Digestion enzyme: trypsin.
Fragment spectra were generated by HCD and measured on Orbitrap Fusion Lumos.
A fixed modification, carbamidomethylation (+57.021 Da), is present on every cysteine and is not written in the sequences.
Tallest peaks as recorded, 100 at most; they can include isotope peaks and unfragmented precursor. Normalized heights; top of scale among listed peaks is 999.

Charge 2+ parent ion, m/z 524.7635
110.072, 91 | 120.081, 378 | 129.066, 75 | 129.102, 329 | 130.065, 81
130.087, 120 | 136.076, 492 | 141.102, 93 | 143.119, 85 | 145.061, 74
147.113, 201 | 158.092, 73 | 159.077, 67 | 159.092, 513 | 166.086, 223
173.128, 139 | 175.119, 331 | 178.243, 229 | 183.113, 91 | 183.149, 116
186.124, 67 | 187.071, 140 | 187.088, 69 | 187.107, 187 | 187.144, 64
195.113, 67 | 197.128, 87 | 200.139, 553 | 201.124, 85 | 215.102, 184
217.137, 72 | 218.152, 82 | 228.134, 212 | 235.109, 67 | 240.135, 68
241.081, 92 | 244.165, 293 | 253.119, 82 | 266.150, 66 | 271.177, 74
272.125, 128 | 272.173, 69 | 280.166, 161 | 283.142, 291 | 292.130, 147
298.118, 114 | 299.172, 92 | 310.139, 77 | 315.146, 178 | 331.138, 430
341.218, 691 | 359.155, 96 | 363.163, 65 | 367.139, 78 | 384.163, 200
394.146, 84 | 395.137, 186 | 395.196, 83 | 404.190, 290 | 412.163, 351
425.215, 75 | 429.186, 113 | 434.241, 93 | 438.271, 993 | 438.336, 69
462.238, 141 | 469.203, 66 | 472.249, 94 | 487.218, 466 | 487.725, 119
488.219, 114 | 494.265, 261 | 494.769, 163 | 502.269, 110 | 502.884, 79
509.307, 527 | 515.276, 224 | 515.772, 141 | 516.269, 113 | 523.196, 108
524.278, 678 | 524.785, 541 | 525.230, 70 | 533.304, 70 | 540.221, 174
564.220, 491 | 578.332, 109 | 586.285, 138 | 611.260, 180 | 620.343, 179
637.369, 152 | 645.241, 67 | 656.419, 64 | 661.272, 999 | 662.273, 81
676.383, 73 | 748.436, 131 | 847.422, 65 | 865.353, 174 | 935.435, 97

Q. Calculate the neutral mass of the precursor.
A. 1047.512 Da, from (m/z − 1.00728) × 2.

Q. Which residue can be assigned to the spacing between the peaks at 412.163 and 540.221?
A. A gap of 128.058 fits glutamine (Q), residue mass 128.059.

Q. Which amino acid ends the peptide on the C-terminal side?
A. Lysine, i.e. K.

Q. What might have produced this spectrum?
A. (-17.03)-QNWQAPPPK, high

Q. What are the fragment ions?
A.
  129.102 y(1)-H2O
  130.087 y(1)-NH3
  147.113 y(1)
  159.092 imm W
  244.165 y(2)
  266.150 APP internal
  341.218 y(3)
  384.163 a(3)
  394.146 b(3)-H2O
  395.137 b(3)-NH3
  412.163 b(3)
  429.186 NWQ internal
  438.271 y(4)
  509.307 y(5)
  540.221 b(4)
  611.260 b(5)
  620.343 y(6)-NH3
  637.369 y(6)
Likely interfering peptide: AGVAYVPGQEG, 2+, precursor 524.26. Ions: b(2) 129.066, b(3) 228.134, b(4) 299.172, b(5) 462.238, y(5) 487.218, y(6) 586.285